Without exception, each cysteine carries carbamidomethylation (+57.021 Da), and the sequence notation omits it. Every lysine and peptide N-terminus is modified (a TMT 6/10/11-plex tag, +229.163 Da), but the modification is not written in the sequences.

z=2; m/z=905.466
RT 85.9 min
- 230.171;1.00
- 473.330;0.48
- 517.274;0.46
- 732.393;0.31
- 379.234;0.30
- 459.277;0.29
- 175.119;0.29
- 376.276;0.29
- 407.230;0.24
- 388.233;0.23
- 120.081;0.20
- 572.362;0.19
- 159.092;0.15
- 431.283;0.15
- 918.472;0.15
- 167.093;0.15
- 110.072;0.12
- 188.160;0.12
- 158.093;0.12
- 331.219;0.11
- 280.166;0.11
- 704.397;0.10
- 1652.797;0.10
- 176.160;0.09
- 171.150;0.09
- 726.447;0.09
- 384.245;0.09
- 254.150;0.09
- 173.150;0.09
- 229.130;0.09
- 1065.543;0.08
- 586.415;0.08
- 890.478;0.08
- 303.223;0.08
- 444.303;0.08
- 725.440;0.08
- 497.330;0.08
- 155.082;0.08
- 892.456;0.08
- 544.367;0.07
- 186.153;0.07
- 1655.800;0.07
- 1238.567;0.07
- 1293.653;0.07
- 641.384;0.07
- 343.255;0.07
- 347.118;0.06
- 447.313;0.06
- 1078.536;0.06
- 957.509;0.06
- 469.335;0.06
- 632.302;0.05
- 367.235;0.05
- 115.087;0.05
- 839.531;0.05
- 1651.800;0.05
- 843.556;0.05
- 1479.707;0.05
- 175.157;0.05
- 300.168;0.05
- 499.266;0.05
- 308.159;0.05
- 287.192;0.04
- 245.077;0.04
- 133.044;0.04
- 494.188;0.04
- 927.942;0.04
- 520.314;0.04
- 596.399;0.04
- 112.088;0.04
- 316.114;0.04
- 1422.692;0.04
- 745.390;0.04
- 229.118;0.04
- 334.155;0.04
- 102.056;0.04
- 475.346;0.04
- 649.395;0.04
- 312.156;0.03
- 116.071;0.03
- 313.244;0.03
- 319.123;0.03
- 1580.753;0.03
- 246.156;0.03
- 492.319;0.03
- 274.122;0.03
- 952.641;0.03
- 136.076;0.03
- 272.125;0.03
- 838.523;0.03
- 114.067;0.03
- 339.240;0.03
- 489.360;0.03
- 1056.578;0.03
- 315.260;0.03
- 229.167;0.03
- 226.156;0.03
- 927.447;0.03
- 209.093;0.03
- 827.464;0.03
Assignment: TGALCWFLDEAAAR [secure]
Chemical formula: C78[13C]4H125N20[15N]O23S
Explained intensity: 49%
Protein: 6-phosphogluconolactonase (Pgls, Q9CQ60)
Protein positions: 232-245
Organism: Mus musculus
Measured neutral mass: 1808.917 Da
Stretches of unproven order: G2-A3
Explained peaks: {"175.12": "y1+", "246.16": "y2+", "517.27": "y5+", "632.30": "y6+", "745.39": "y7+", "892.46": "y8+", "1078.54": "y9+", "1238.57": "y10+", "1479.71": "y13+", "331.22": "b1+", "459.28": "b3+", "572.36": "b4+", "732.39": "b5+", "918.47": "b6+", "1065.54": "b7+", "1293.65": "b9+", "1422.69": "b10+", "158.09": "y1-NH3+", "229.13": "y2-NH3+", "300.17": "y3-NH3+", "499.27": "y5-H2O+", "303.22": "a1+", "431.28": "a3+", "544.37": "a4+", "704.40": "a5+", "890.48": "a6+", "272.13": "int. EAA", "316.11": "int. DEA", "494.19": "int. CWF", "102.06": "immonium E", "112.09": "immonium R-NH3", "120.08": "immonium F", "133.04": "immonium C(cam)", "159.09": "immonium W", "230.17": "tag ion"}
Probably co-isolated: PGIVELPTLEELKVEEVK (3+), giving y1+ 376.28, b2+ 384.25, y2+ 475.35, b3+ 497.33, b4+ 596.40, b5+ 725.44, b6+ 838.52

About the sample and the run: The material is from Mus musculus. Sample details: material: skeletal muscle. Peptides were produced with trypsin as the protease. Spectrometer: Q Exactive HF.